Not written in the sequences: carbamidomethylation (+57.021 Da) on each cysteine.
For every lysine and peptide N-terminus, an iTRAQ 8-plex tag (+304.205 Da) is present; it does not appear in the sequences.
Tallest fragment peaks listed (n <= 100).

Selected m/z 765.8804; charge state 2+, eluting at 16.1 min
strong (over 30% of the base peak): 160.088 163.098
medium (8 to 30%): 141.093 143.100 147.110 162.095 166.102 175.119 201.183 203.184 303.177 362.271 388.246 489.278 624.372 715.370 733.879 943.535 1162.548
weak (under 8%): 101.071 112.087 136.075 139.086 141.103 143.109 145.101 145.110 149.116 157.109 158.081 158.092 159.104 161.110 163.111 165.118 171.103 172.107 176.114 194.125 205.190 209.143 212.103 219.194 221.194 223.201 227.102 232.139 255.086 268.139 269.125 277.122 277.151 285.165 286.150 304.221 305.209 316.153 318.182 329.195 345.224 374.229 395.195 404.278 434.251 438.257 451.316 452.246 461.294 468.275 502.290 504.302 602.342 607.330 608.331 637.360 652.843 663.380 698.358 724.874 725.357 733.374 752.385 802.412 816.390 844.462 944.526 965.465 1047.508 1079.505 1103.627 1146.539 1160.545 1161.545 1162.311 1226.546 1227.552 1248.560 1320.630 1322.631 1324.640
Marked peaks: 733.879 (p-CH4SO++), 175.119 (y1), 303.177 (y2), 715.370 (y6), 489.278 (y4), 286.150 (y2-NH3), 1079.505 (y9), 802.412 (y7), 305.209 (tag ion), 502.290 (b2-CH4SO), 158.092 (y1-NH3), 752.385 (b4-CH4SO), 698.358 (y6-NH3), 965.465 (y8), 136.075 (imm Y), 112.087 (imm R-NH3), 452.246 (b1), 285.165 (y2-H2O), 157.109 (y1-H2O), 101.071 (imm Q), 816.390 (b4)
Plausible peptides:
1. M(ox)NYSPESVQR [90%]
Modified residues: oxidation on M1 | Molecular formula: C57[13C]7H103N18[15N]O22S | Intensity explained: 20% | Bonds covered: 7 of 9 | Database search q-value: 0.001 | Source protein: Phycocyanin alpha phycocyanobilin lyase related protein (nblB, B0JU62) | Residues: 1-10 | Measured neutral mass: 1529.746 Da | Stretches of unproven order: P5-E6, S7-V8

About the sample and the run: In terms of species, the sample is from Microcystis aeruginosa. enzyme=trypsin. Spectra were acquired by HCD fragmentation; the instrument was Q Exactive HF.